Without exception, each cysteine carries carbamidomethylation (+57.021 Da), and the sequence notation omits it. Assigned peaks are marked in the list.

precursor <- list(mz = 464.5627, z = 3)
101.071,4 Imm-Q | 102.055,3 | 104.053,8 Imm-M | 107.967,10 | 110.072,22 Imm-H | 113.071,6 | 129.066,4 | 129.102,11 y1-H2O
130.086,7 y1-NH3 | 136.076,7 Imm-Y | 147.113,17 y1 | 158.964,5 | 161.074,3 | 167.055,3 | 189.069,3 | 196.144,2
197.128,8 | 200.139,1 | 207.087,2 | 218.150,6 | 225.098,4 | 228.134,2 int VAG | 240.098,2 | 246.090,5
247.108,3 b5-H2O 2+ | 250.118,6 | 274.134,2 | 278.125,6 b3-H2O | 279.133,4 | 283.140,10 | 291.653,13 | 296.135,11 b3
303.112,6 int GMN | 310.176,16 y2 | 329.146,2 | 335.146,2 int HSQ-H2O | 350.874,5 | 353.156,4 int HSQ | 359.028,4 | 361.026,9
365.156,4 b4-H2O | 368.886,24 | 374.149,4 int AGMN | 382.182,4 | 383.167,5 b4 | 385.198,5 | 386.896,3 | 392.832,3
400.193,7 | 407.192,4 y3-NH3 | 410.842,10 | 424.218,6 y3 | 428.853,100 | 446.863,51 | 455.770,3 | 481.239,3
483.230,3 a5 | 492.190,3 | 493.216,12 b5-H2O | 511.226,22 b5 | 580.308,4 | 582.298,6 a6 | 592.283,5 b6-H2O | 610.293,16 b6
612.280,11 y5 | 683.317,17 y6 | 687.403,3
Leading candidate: SAHSQVVAGMNYK
Confidence in the match: 99%
PTMs: none | Chemical formula: C59H94N18O19S | Intensity explained: 41% | Cleavages seen: 9 of 12 | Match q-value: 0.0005 | Order not shown by the fragments: S1-H3, G9-M10

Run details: Species of origin: Rattus norvegicus. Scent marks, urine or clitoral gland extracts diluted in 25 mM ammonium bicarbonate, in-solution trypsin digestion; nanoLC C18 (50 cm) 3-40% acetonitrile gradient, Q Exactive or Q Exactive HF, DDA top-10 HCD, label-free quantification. Conditions of this sample: method: nanoLC-MS/MS, data-dependent acquisition, label-free. Cleavage enzyme: trypsin.